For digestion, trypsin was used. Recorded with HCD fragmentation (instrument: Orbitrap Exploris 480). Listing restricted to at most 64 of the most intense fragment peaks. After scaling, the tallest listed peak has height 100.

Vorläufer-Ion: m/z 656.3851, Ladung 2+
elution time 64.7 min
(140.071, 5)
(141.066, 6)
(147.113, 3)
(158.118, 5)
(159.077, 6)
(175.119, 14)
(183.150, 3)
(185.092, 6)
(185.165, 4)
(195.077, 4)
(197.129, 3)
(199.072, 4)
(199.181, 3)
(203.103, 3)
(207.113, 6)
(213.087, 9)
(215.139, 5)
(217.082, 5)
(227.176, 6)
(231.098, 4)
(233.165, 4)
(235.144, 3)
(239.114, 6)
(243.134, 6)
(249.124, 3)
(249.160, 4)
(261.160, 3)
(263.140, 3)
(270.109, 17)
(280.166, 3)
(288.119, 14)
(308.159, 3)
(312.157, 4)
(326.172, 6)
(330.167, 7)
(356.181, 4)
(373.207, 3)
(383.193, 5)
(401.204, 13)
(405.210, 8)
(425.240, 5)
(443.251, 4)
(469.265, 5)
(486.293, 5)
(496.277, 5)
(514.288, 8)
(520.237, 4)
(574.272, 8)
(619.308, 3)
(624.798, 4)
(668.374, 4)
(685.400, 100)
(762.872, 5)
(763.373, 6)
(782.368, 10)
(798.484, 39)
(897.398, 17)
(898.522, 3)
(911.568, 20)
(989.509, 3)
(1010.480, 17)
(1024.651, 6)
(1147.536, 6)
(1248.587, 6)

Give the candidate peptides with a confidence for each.
- ASELLLPAAASLR	high

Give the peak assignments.
175.119  y1
685.400  y7
798.484  y8
911.568  y9
1024.651  y10
159.077  b2
288.119  b3
401.204  b4
514.288  b5
668.374  y7-17
141.066  b2-18
270.109  b3-18
383.193  b4-18
496.277  b5-18
373.207  a4
486.293  a5
199.072  internal SE-18
199.181  internal LL-28
215.139  internal EL-28
217.082  internal SE
227.176  internal LL
243.134  internal EL
312.157  internal SEL-18
330.167  internal SEL
Probable co-eluting peptide: ETLVYLTHLDYVDTER/3 at m/z 656.33, with b2 231.098, y3 405.210, b4 443.251, y4 520.237, y5 619.308, y6 782.368, y7 897.398, y8 1010.480, y9 1147.536, y10 1248.587